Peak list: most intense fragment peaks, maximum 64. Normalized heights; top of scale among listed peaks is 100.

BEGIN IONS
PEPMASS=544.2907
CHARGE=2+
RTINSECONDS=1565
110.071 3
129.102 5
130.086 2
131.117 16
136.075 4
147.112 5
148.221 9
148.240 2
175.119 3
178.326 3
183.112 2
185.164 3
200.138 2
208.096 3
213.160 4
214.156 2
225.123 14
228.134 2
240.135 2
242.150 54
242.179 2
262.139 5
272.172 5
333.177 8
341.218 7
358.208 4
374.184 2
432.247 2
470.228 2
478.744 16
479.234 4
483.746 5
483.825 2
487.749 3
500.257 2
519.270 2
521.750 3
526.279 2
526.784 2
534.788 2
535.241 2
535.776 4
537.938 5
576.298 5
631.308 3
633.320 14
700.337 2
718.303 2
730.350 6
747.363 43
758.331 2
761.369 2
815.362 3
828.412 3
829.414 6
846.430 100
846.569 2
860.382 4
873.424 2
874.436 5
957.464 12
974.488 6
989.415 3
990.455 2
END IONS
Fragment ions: [(147.112, "y1 +K"), (262.139, "y2 +D"), (333.177, "y3 +A"), (432.247, "y4 +V"), (576.298, "y6 +GS"), (633.320, "y7 +G"), (747.363, "y8 +N"), (374.184, "y8^2"), (846.430, "y9 +V"), (974.488, "y10 +Q"), (487.749, "y10^2"), (242.150, "b2 +IQ"), (341.218, "b3 +V"), (129.102, "y1-H2O"), (130.086, "y1-NH3"), (828.412, "y9-H2O"), (957.464, "y10-NH3"), (478.744, "y10-H2O^2"), (479.234, "y10-NH3^2"), (225.123, "b2-NH3"), (214.156, "a2"), (535.776, "precursor-NH3^2"), (200.138, "internal QV-CO"), (228.134, "internal QV")]
Best hit: IQVNGGSVADK (near certain, 99%)
Chemical formula: C45H78N14O17 | Error: -0.1 ppm | Matched intensity: 70% | Order taken from the database: G6-S7

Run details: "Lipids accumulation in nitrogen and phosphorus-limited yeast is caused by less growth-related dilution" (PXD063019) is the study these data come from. Species in the dataset: Yarrowia lipolytica and Rhodotorula toruloides. Digestion: trypsin. Which fragmentation method? HCD.